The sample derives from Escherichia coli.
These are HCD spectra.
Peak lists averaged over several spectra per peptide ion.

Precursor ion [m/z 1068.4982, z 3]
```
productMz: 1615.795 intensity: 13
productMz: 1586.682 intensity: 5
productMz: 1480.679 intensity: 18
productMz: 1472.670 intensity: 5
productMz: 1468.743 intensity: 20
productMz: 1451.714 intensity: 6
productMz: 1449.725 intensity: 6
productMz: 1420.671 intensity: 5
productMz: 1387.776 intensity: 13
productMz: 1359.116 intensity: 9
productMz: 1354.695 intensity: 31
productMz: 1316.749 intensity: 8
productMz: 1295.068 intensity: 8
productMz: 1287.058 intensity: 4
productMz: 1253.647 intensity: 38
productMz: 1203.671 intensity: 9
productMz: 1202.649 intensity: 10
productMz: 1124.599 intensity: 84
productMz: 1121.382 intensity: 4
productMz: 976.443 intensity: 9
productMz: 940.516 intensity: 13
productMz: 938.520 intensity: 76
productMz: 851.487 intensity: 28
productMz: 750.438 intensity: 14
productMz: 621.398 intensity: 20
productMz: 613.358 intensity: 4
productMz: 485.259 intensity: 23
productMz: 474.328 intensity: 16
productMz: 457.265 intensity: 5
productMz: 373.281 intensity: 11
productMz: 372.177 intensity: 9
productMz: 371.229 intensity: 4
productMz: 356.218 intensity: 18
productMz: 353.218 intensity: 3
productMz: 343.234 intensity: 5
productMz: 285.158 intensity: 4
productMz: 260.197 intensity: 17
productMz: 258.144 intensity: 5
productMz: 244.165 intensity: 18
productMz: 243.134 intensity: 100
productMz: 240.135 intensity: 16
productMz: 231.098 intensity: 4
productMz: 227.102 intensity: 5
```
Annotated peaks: y2 +LK = 260.197, y3 +L = 373.281, y4 +T = 474.328, y5 +F = 621.398, y6 +E = 750.438, y7 +T = 851.487, y8 +S = 938.520, y9 +W = 1124.599, y10 +E = 1253.647, y11 +T = 1354.695, y12 +N = 1468.743, y13 +F = 1615.795, b2 +LE = 243.134, b3 +L = 356.218, b4 +E = 485.259, b5 +K = 613.358, y12-NH3 = 1451.714, y22-H2O^2 = 1287.058, a4 = 457.265, internal TE = 231.098, internal EK-H2O = 240.135, internal EK = 258.144, internal LEK-H2O = 353.218, internal LEK = 371.229, internal ELE = 372.177
What it could be: {"LELEKPCIDAEDECFNTEWSTEFTLLK": "very high, 99%"}
Intensity explained: 79%; Cleavages seen: 16 of 26; Protein match: Putative oxidoreductase YgfK (ygfK, Q46811); Protein positions: 91-117; Protein's organism: Escherichia coli